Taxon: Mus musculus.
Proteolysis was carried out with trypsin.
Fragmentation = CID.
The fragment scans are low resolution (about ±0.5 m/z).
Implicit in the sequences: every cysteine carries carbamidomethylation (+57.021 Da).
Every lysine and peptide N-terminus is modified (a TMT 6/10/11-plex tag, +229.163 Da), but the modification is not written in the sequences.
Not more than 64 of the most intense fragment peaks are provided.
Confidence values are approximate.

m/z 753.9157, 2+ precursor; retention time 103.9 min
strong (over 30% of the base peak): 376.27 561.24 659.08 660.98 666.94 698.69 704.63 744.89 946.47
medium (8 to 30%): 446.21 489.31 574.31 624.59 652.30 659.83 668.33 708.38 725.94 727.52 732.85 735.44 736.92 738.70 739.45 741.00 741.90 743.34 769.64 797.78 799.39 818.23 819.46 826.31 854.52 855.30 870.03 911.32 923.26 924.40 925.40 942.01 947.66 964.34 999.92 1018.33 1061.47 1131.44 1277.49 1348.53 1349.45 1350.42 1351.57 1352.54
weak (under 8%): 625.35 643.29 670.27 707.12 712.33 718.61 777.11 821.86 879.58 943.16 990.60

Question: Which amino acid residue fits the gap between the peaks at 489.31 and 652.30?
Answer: It works out to 162.99, which fits tyrosine (Y) (residue mass 163.06).

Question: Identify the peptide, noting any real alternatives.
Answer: SEDFFYIK
Confidence: 99%

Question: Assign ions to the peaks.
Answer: {"b3": 561.24, "y5": 946.47, "parent-H2O^2": 744.89, "y1": 376.27, "b7": 1131.44, "b6": 1018.33, "y3": 652.30, "y2": 489.31, "y6": 1061.47, "b4": 708.38, "b2": 446.21, "y4": 799.39, "y5 iso1": 947.66}

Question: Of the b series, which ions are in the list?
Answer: b2, b3, b4, b6 and b7.

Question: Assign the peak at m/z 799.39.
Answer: The signal at m/z 799.39 corresponds to y4, namely the last 4 residues (FYIK), charge 1+.

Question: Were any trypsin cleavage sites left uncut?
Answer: There are none.

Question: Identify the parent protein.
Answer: Leucine zipper putative tumor suppressor 1 (Lzts1, P60853), residues 62 to 69.